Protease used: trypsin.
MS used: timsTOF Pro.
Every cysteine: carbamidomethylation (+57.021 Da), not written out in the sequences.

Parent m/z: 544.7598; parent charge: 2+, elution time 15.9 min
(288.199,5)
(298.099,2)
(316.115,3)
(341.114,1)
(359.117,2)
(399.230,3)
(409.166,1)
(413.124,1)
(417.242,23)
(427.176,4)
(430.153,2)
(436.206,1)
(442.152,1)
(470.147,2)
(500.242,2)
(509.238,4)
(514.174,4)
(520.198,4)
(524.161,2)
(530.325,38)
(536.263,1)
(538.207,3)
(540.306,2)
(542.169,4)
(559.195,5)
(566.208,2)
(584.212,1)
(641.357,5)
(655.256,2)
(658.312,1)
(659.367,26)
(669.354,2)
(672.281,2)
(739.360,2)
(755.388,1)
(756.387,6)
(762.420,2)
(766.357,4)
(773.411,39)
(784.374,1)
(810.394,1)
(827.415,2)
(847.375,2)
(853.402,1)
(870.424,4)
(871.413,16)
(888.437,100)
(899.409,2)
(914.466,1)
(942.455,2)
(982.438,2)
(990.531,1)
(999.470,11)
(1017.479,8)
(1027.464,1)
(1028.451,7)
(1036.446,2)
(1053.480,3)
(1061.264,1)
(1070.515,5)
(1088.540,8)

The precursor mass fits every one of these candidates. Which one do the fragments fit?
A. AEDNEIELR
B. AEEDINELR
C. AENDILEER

Answer: A (AEDNEIELR). Ion matches (b and y): 12 for A, 6 for B and 5 for C.

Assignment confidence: almost certain
Peak assignments: 288.199 -> y2, 417.242 -> y3, 530.325 -> y4, 659.367 -> y5, 773.411 -> y6, 888.437 -> y7, 1017.479 -> y8, 509.238 -> y8++, 316.115 -> b3, 430.153 -> b4, 559.195 -> b5, 672.281 -> b6, 399.230 -> y3-H2O, 641.357 -> y5-H2O, 755.388 -> y6-H2O, 756.387 -> y6-NH3, 870.424 -> y7-H2O, 871.413 -> y7-NH3, 436.206 -> y7-NH3++, 999.470 -> y8-H2O, 500.242 -> y8-H2O++, 298.099 -> b3-H2O, 413.124 -> b4-NH3, 542.169 -> b5-NH3, 655.256 -> b6-NH3, 359.117 -> internal-EDN